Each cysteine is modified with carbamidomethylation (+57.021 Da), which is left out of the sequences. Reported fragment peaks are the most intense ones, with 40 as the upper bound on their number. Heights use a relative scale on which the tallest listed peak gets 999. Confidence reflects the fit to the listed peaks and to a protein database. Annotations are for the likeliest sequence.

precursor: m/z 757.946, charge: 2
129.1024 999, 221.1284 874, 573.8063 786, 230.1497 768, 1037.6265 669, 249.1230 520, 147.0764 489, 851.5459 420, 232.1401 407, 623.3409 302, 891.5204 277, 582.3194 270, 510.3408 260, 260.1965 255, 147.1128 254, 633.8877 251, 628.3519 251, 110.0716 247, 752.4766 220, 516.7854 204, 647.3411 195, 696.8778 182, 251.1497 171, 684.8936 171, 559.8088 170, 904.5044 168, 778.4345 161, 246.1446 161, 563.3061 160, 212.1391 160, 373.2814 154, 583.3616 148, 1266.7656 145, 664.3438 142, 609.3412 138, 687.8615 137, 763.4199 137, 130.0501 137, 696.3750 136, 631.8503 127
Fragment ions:
imm(H) 110.0716
y1-H2O 129.1024
y1 147.1128
internal TK-H2O 212.1391
a2 221.1284
internal TK 230.1497
b2 249.1230
internal HL 251.1497
y2 260.1965
y3 373.2814
y4 510.3408
y9²⁺ 583.3616
b10²⁺ 628.3519
y10²⁺ 633.8877
b5 664.3438
b11²⁺ 684.8936
y6 752.4766
b6 763.4199
y7 851.5459
y8 1037.6265
y10 1266.7656
Peptide call: TFTKWVNKHLIK (0.99)
Molecular formula: C73H115N19O16 | Theoretical neutral mass: 1513.8769 Da | Species: Homo sapiens | Neutral mass: 1513.877 Da

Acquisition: Source species: Homo sapiens. This study presents an algorithm to identify cross-linked peptides from mass spectra. It is tested on a data set of human calmodulin in complex with the actin-binding domain of plectin, cross-linked with DSS. Sample details: material: protein complex of calmodulin and plectin actin-binding domain; treatment: cross-linking with DSS (disuccinimidyl suberate); method: LC-MS/MS, Q Exactive. Peptides were produced with trypsin as the protease. Tandem mass spectra were obtained by HCD.